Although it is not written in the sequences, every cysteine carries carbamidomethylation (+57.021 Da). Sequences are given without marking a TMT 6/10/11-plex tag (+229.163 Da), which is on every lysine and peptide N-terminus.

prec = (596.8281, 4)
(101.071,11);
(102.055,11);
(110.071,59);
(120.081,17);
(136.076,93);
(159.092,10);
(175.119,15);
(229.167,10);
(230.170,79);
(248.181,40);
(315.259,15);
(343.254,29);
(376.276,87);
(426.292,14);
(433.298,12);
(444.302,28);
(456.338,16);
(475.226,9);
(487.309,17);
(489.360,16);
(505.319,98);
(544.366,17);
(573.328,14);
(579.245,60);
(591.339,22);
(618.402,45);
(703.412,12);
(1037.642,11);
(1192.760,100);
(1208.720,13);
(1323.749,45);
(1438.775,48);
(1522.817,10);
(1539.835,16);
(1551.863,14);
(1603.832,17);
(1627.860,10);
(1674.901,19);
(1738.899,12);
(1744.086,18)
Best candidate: ITM[Oxidation]QNLN[Deamidated]DRLASYLEK (confidence 0.75); or ITM[Oxidation]QN[Deamidated]LNDRLASYLEK (confidence 0.20)
The peaks do not settle the modification site.
From protein: Keratin, type I cytoskeletal 13 (KRT13, P13646) | Location: 106-121 | Species: Homo sapiens
Interpreted peaks, taking the likeliest candidate:
* 101.071 = imm. Q
* 102.055 = imm. E
* 136.076 = imm. Y
* 230.170 = whole tag
* 315.259 = a1
* 343.254 = b1
* 376.276 = y1
* 426.292 = b2-H2O
* 444.302 = b2
* 487.309 = y2-H2O
* 505.319 = y2
* 573.328 = b3-H2O
* 591.339 = b3
* 618.402 = y3
* 1208.720 = y8
* 1323.749 = y9
* 1438.775 = y10
* 1539.835 = b12-CH4SO
* 1551.863 = y11
* 1603.832 = b12

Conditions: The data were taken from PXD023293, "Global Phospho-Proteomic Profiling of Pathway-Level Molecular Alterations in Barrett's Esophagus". Species of origin: Homo sapiens. The protease here was trypsin. Acquisition was done on Q Exactive HF-X. Where isotope peaks gave a fragment's charge, it was converted to its singly charged m/z.